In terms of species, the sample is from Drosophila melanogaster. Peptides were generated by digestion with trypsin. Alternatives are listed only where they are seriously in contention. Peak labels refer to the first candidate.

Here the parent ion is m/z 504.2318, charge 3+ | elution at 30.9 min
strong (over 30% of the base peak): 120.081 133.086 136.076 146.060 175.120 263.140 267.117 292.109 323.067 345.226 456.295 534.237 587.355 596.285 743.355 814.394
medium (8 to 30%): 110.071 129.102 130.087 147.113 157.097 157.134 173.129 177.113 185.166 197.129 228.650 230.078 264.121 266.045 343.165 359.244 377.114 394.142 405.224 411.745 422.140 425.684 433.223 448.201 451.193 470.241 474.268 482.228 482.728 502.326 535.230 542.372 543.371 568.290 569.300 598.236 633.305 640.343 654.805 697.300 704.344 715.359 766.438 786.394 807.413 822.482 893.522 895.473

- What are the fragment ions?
    175.120 y1 +R
  598.236 y4 +M(+15.99)M(+15.99)E
  697.300 y5 +V
  433.223 b3 +REF
  596.285 b4 +Y
  743.355 b5 +F
  814.394 b6 +A
  534.237 y4-CH4SO
  633.305 y5-CH4SO
  704.344 y6-CH4SO
  405.224 a3
  568.290 a4
  715.359 a5
  786.394 a6
  120.081 imm F
  136.076 imm Y

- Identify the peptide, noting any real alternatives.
  REFYFAVM(+15.99)M(+15.99)ER
Confidence: firm, 99%
Lower-ranked matches: -